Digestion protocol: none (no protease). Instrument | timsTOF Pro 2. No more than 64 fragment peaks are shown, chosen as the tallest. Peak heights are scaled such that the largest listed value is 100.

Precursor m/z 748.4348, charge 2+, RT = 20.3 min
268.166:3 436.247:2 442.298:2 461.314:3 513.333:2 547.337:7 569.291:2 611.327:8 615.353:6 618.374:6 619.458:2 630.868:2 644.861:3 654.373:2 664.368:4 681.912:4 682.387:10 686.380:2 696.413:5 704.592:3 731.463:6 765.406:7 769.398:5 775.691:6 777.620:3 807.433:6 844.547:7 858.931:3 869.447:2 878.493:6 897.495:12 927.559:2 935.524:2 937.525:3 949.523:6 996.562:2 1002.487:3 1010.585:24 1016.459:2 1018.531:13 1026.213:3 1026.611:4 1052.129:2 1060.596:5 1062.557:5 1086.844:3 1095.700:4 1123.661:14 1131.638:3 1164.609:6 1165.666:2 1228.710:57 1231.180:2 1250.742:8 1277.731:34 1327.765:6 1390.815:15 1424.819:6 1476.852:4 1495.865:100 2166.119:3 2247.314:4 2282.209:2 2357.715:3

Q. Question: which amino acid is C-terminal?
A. Serine (S)

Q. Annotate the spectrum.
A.
- 547.337: y5
- 618.374: y6 +A
- 731.463: y7 +L
- 844.547: y8 +L
- 1060.596: y10 +SE
- 1131.638: y11 +A
- 1228.710: y12 +P
- 1327.765: y13 +V
- 1424.819: y14 +P
- 268.166: b3 +APV
- 436.247: b5 +PA
- 765.406: b8 +SEL
- 878.493: b9 +L
- 949.523: b10 +A
- 1277.731: b13 +SKI
- 1390.815: b14 +L
- 442.298: y4-H2O
- 1018.531: b11-H2O
- 630.868: b13-NH3 2+
- 1495.865: p
- 611.327: internal PASELL

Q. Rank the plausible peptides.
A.
1) APVPASELLASKILS (confidence 99%)

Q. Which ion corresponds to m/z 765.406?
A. The peak at m/z 765.406 is b8: the first 8 residues (APVPASEL), charge 1+.